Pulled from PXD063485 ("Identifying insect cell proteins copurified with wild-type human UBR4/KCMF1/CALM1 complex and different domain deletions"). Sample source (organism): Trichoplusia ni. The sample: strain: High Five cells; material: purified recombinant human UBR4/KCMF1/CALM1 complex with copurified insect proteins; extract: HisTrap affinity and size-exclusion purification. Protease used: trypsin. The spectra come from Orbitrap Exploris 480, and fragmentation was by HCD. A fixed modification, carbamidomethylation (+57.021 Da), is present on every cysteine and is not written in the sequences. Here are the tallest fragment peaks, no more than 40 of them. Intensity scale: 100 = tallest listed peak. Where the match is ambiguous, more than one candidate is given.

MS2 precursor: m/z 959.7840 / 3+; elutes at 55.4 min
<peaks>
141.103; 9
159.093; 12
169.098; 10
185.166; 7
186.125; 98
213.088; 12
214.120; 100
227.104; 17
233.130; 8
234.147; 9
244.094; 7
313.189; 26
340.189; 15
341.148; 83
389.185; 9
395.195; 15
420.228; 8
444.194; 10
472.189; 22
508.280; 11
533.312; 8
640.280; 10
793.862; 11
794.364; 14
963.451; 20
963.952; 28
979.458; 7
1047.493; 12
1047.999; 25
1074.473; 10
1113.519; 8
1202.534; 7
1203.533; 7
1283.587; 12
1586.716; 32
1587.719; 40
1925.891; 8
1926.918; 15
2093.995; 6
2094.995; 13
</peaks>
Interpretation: NVVPDQMPAPELPTWQDCHELWSK - 0.90
Molecular formula: C128H189N33O39S2
Calculated mass: 2876.3262 Da
Mass error: +1.4 ppm
From protein: Cyclin-dependent kinase 12 (LOC113492083, A0A7E5VA88)
Residues: 796-819
Organism: Trichoplusia ni
Observed mass: 2876.330 Da
Peaks accounted for: 141.103 is int PA-CO, 159.093 is Imm-W, 169.098 is int PA, 186.125 is a(2), 213.088 is int PD, 214.120 is b(2), 227.104 is int PE, 234.147 is y(2), 244.094 is int DQ, 313.189 is b(3), 340.189 is int PEL, 341.148 is int PDQ, 395.195 is int PAPE, 420.228 is y(3), 472.189 is int PDQM, 508.280 is int PAPEL, 533.312 is y(4), 640.280 is int PDQMPA, 793.862 is y(12)(2+), 794.364 is y(12)(2+)+i, 963.451 is y(15)(2+), 963.952 is y(15)(2+)+i, 1047.493 is y(17)(2+), 1047.999 is y(17)(2+)+i, 1074.473 is y(8), 1202.534 is y(9), 1203.533 is y(9)+i, 1586.716 is y(12), 1587.719 is y(12)+i, 1925.891 is y(15), 2093.995 is y(17), 2094.995 is y(17)+i